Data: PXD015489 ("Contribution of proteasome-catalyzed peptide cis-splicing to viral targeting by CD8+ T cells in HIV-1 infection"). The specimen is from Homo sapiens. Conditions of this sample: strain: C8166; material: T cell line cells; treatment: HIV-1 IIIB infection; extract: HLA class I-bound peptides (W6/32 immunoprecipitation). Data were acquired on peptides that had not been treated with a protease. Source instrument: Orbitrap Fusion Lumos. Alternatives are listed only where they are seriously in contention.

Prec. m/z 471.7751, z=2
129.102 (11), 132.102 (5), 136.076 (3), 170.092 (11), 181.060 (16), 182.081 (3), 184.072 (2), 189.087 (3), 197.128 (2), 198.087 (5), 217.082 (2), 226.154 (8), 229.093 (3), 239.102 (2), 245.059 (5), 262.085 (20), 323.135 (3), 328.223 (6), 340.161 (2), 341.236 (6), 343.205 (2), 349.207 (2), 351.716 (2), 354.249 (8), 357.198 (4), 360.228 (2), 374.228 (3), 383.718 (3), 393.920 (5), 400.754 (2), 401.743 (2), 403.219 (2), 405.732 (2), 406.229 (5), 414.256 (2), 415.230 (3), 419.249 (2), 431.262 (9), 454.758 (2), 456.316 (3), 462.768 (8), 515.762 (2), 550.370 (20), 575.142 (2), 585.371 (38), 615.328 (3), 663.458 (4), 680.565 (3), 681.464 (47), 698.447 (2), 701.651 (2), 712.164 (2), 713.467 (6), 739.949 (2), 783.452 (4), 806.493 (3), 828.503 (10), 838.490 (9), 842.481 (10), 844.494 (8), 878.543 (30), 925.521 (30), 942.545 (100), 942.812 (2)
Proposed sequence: NM[Oxidation]PKKPVL (almost certain, 99%)
Mods: oxidation on M2 | Monoisotopic mass: 941.5368 Da | Matched intensity: 47% | Backbone bonds with an ion: 5 of 7 | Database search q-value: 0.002 | Neutral mass: 941.536 Da | Order not fixed by the main ion series: P3-K4, P6-V7
Fragment matches:
129.102 11 unknown
132.102 5 y1
136.076 3 unknown
170.092 11 unknown
181.060 16 unknown
182.081 3 unknown
184.072 2 unknown
189.087 3 unknown
197.128 2 unknown
198.087 5 b2-CH4SO
217.082 2 unknown
226.154 8 unknown
229.093 3 unknown
239.102 2 unknown
245.059 5 b2-NH3
262.085 20 b2
323.135 3 unknown
328.223 6 y3
340.161 2 unknown
341.236 6 y6(2+)
343.205 2 unknown
349.207 2 unknown
351.716 2 unknown
354.249 8 PKK internal
357.198 4 unknown
360.228 2 unknown
374.228 3 unknown
383.718 3 unknown
393.920 5 unknown
400.754 2 unknown
401.743 2 unknown
403.219 2 unknown
405.732 2 unknown
406.229 5 b7(2+)
414.256 2 unknown
415.230 3 unknown
419.249 2 unknown
431.262 9 unknown
454.758 2 unknown
456.316 3 y4
462.768 8 p-H2O(2+)
515.762 2 unknown
550.370 20 PKKPV internal
575.142 2 unknown
585.371 38 unknown
615.328 3 b5
663.458 4 unknown
680.565 3 unknown
681.464 47 y6
698.447 2 unknown
701.651 2 unknown
712.164 2 unknown
713.467 6 unknown
739.949 2 unknown
783.452 4 unknown
806.493 3 unknown
828.503 10 y7
838.490 9 unknown
842.481 10 unknown
844.494 8 unknown
878.543 30 unknown
925.521 30 unknown
942.545 100 p
942.812 2 unknown